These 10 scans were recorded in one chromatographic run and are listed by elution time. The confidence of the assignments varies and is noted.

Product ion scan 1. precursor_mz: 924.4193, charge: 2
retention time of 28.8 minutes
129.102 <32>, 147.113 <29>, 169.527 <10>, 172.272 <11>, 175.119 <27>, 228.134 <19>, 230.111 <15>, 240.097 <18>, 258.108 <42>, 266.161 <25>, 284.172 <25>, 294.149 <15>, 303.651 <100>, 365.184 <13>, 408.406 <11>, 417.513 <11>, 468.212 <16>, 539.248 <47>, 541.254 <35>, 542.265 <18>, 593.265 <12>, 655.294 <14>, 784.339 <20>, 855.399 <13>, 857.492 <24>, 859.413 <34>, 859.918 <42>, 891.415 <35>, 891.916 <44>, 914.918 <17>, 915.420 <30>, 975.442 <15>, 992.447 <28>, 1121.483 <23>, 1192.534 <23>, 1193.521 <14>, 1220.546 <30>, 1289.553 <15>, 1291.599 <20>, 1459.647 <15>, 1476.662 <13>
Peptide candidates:
  QEINAAVEHAENPC(+57.02)HK with an M+1 precursor - low
  QEIN(+0.98)AAVEHAENPC(+57.02)HK - very low
The 1 Da shift has two readings: isotope or deamidation.
Peak labels for the first candidate:
y1 147.11
y2 284.17
y4 541.25
y5 655.29
y6 784.34
y9 1121.48
y10 1220.55
y13 1476.66
b2 258.11
y1-18 129.10
y2-18 266.16
y13-17 1459.65
b2-18 240.10
b4-17 468.21
b5-17 539.25
b9-17 975.44
a2 230.11
precursor-18^2+ 914.92
precursor-17^2+ 915.42
int(IN) 228.13

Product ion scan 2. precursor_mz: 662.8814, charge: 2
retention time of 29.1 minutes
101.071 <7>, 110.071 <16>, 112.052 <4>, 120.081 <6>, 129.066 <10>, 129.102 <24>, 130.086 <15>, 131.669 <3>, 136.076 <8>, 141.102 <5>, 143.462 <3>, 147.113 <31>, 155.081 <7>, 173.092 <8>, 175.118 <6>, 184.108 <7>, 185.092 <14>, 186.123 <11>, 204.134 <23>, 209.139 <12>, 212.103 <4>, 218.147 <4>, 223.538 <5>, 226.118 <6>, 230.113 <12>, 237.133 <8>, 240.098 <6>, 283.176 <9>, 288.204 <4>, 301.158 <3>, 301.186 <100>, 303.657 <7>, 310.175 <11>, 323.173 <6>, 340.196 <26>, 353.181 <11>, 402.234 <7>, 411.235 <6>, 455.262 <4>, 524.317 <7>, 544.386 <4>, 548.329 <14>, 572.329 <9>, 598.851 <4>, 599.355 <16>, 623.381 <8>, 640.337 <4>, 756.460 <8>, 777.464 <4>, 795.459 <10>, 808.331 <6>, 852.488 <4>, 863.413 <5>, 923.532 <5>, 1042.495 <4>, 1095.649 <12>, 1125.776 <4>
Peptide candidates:
  GATPGK(+57.02)ALVATPGK - moderate
Peak labels:
y1 147.11
y2 204.13
y3 301.19
y4 402.23
y8 756.46
y11 1095.65
y11^2+ 548.33
y12^2+ 598.85
b2 129.07
b3 230.11
b7 640.34
b9 852.49
b10 923.53
y1-18 129.10
y1-17 130.09
y2-18 186.12
y3-18 283.18
y5-18 455.26
b3-18 212.10
a2 101.07
int(PG) 155.08
int(AT) 173.09
int(PGK(+57.02)) 340.20
int(PGK(+57.02)A) 411.24
int(PGK(+57.02)AL) 524.32

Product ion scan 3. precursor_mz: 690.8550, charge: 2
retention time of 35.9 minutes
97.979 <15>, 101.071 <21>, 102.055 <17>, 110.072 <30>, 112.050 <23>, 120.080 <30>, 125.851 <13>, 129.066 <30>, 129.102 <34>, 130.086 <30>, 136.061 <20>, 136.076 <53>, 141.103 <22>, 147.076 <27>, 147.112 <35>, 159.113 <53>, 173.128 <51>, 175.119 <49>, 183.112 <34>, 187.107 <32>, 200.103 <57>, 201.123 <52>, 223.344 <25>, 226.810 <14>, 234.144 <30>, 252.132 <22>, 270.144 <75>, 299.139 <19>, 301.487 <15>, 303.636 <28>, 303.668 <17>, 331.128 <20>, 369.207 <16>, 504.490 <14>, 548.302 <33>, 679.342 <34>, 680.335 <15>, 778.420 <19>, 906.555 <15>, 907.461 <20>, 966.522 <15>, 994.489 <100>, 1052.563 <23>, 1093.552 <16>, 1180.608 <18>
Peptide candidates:
  ISSVSEVMK(+57.02)ESK - moderate
Peak labels:
y1 147.11
y2 234.14
y4 548.30
y5 679.34
y6 778.42
y7 907.46
y8 994.49
y9 1093.55
b2 201.12
y1-18 129.10
y1-17 130.09
b2-18 183.11
b3-18 270.14
b4-18 369.21
a2 173.13
int(SV-28) 159.11
int(SV) 187.11
imm. E 102.06

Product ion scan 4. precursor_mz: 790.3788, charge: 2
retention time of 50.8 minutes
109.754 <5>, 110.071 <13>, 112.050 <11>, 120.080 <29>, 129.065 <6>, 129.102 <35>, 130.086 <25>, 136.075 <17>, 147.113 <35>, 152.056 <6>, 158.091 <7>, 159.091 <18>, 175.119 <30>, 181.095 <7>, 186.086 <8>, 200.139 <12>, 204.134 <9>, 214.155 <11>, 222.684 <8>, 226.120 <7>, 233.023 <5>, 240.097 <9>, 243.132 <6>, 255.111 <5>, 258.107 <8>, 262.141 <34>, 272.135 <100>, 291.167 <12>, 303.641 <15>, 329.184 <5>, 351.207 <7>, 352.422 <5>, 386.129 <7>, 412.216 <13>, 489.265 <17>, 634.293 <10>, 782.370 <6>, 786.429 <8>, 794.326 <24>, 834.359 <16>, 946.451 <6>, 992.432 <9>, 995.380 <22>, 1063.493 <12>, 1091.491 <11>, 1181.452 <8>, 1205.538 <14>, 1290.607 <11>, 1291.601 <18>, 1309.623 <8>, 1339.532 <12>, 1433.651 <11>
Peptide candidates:
  RN(+0.98)QSFC(+57.02)PTVNLDK - high
PTMs: deamidation on N2 and carbamidomethylation on C6
Monoisotopic mass: 1578.7460 Da
Mass error: -1.9 ppm
Cleavages seen: 8 of 12
Peak labels:
y1 147.11
y2 262.14
y4 489.27
y7 786.43
b2 272.14
b5 634.29
b6 794.33
b8 992.43
b9 1091.49
b10 1205.54
b12 1433.65
y1-18 129.10
y1-17 130.09
y11-18 1290.61
y11-17 1291.60
b2-17 255.11
a9 1063.49
int(PTVN) 412.22
imm. F 120.08

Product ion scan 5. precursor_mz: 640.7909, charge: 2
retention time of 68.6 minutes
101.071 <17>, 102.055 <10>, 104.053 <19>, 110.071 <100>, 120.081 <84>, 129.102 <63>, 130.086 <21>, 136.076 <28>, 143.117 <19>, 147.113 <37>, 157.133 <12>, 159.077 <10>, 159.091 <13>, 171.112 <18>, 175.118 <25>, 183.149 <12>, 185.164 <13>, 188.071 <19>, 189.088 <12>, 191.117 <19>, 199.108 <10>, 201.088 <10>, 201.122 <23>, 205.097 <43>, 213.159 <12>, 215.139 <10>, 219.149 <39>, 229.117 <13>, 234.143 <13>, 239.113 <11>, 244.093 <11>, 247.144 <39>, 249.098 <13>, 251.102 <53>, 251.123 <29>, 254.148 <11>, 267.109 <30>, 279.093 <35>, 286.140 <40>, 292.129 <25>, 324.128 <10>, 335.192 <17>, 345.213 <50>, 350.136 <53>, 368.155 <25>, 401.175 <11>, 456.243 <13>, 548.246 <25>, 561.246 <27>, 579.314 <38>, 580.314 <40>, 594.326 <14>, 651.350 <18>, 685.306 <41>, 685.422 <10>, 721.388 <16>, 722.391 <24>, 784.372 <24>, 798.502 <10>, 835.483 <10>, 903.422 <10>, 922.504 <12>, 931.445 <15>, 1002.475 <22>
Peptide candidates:
  DYAFVHFED(-18.01)R - moderate
  DYAFVHFE(-18.01)DR - very low
Too few site-determining ions to place the modification firmly.
Peak labels for the first candidate:
y1 175.12
y3 401.18
y4 548.25
y5 685.31
y6 784.37
y7 931.45
y8 1002.48
b2 279.09
b3 350.14
a2 251.10
imm. E 102.06
imm. H 110.07
imm. F 120.08
imm. Y 136.08

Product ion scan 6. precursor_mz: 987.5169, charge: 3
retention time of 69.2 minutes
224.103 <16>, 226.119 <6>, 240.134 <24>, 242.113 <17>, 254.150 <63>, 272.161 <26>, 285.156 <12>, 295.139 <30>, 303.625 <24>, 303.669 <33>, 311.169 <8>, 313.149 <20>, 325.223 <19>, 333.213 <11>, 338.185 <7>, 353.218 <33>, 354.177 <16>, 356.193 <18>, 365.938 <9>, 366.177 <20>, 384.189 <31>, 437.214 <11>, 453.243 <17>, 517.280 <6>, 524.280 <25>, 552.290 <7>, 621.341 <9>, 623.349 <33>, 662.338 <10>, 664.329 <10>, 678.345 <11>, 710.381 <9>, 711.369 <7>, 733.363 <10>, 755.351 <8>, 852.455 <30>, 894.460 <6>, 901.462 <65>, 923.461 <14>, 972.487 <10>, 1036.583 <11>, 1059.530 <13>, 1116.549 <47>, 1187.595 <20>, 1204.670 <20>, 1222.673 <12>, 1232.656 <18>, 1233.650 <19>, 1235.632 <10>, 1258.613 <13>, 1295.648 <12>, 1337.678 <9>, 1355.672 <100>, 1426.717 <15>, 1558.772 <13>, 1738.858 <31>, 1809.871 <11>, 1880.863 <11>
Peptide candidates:
  LASVPAGGAVAVSAAPGSAAPAAGSAPAAAEEK(+58.01)K - very low
Peak labels:
y2 333.21
y5 662.34
y6 733.36
y8 901.46
y9 972.49
y10 1059.53
y11 1116.55
y12 1187.60
y13 1258.61
y14 1355.67
y14^2+ 678.35
y15 1426.72
y19 1738.86
y20 1809.87
y30^2+ 1295.65
b3 272.16
b15 1222.67
y14-18 1337.68
b3-18 254.15
b4-18 353.22
b15-18 1204.67
int(PGS-18) 224.10
int(PAG) 226.12
int(AAP) 240.13
int(PGS) 242.11
int(GGAV) 285.16
int(AAPA) 311.17
int(APGS) 313.15
int(PAGGA) 354.18
int(PGSAA) 384.19
int(PAGGAV) 453.24

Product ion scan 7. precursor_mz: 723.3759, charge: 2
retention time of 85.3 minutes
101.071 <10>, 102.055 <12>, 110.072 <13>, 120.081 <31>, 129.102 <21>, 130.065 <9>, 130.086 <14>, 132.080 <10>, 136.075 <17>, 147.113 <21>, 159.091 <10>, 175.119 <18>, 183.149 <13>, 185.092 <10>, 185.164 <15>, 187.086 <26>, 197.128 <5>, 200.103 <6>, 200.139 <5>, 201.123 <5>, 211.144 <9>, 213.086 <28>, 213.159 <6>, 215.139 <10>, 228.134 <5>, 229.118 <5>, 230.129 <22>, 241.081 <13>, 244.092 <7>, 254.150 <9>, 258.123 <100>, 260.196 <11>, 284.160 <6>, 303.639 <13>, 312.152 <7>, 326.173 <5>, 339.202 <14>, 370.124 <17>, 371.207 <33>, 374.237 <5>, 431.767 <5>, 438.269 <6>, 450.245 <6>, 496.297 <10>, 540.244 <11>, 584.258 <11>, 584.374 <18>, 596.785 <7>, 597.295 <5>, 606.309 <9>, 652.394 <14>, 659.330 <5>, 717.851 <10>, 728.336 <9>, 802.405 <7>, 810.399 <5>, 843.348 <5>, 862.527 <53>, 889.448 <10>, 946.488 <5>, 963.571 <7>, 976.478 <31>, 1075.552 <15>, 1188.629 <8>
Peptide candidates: unknown

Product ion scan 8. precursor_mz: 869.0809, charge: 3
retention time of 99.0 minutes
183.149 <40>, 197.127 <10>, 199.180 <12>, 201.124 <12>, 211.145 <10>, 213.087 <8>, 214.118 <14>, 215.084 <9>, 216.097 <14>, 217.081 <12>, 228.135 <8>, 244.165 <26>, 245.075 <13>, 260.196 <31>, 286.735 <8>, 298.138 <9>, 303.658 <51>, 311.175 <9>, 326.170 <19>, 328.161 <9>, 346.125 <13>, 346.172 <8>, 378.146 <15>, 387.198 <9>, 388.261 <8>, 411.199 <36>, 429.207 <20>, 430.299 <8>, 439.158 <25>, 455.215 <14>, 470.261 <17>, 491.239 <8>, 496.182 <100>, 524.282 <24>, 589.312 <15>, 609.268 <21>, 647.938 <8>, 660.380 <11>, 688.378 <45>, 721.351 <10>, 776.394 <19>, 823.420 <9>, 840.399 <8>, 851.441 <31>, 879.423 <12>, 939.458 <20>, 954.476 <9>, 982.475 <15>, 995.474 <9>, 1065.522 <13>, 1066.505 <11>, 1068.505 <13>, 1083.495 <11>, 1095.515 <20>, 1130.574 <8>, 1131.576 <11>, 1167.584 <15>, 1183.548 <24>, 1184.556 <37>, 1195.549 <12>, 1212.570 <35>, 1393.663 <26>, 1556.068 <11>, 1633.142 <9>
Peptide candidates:
  RGFEVVYMTEPIDEYC(+57.02)VQ(+0.98)QLK - high
  RGFEVVYMTEPIDEYC(+57.02)VQQ(+0.98)LK - very low
Too few site-determining ions to place the modification firmly.
PTMs: carbamidomethylation on C16 and deamidation on Q18
Monoisotopic mass: 2604.2240 Da
Mass error: -1.2 ppm
Cleavages seen: 11 of 20
Peak labels for the first candidate:
y2 260.20
y3 388.26
y6 776.39
y7 939.46
y8 1068.51
y9 1183.55
y11 1393.66
b5 589.31
b6 688.38
b7 851.44
b8 982.48
b10 1212.57
b9-18 1065.52
b9-17 1066.51
b10-17 1195.55
a6 660.38
int(PID) 326.17
int(EPID) 455.22
int(VQ(+0.98)QL) 470.26

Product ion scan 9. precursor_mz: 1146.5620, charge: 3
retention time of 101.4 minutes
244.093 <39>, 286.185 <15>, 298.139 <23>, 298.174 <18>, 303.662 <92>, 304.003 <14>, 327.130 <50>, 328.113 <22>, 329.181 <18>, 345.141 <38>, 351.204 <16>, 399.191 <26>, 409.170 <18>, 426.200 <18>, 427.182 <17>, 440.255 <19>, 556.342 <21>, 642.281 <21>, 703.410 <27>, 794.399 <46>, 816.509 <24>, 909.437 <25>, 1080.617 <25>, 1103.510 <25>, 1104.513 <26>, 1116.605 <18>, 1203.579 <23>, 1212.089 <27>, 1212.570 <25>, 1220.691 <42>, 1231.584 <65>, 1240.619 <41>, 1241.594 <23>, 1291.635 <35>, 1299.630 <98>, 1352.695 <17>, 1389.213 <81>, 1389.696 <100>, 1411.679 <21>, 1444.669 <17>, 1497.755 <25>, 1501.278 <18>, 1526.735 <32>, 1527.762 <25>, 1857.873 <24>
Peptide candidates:
  QDTVSEPVTPASLAALQSDVQ(+0.98)PVGHDYVEEVR - very low
  QDTVSEPVTPASLAALQSDVQPVGHDYVEEVR with an M+1 precursor - very low
  QDTVSEPVTPASLAALQ(+0.98)SDVQPVGHDYVEEVR - very low
Peak labels for the first candidate:
y6 794.40
y7 909.44
y9 1103.51
y11 1299.63
y13 1527.76
y16 1857.87
y24^2+ 1291.64
y26^2+ 1389.70
y28^2+ 1497.76
b2 244.09
b3 345.14
b12 1212.57
b3-18 327.13
b3-17 328.11
b4-18 426.20
b4-17 427.18
b6-18 642.28
int(PVT) 298.17
int(LQS) 329.18
y9 13C 1104.51

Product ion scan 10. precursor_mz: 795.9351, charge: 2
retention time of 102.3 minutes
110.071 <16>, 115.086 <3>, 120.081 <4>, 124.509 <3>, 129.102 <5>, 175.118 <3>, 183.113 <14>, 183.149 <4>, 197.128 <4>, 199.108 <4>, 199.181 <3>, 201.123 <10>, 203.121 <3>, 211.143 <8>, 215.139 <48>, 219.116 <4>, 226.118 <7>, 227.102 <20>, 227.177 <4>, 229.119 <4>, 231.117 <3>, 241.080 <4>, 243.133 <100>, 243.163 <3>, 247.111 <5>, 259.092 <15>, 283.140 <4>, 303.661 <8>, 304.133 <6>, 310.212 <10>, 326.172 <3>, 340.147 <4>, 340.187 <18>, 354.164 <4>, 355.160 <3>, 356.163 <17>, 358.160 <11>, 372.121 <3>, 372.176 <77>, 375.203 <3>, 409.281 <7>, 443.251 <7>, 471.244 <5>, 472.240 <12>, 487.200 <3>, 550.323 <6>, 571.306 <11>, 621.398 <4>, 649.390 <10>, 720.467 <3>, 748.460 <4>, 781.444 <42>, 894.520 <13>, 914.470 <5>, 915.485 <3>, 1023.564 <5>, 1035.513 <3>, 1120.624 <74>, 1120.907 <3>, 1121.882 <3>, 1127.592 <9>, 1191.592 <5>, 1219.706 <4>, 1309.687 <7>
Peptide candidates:
  IEEVPELPLVVED(-18.01)K - high
PTMs: dehydration on D13
Monoisotopic mass: 1589.8552 Da
Mass error: +0.3 ppm
Cleavages seen: 8 of 13
Peak labels:
y4 472.24
y5 571.31
y7 781.44
y8 894.52
y9 1023.56
y10 1120.62
b2 243.13
b3 372.18
b4 471.24
y1-18 129.10
y2-18 226.12
y2-17 227.10
y3-18 355.16
b3-18 354.16
a2 215.14
a4 443.25
int(LP-28) 183.15
int(VP) 197.13
int(EV-28) 201.12
int(LP) 211.14
int(EV) 229.12
int(EE-18) 241.08
int(EE) 259.09
int(PLV) 310.21
int(EVP) 326.17
int(EEV-18) 340.15
int(PEL) 340.19
int(EEV) 358.16
int(PLVV) 409.28
int(PELPL) 550.32
int(PELPLV) 649.39

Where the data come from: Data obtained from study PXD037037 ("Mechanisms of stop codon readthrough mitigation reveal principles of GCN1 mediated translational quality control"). The study covers Caenorhabditis elegans and Homo sapiens. Digestion was done with trypsin. For these measurements the instrument was Q Exactive HF and fragmentation was done by HCD.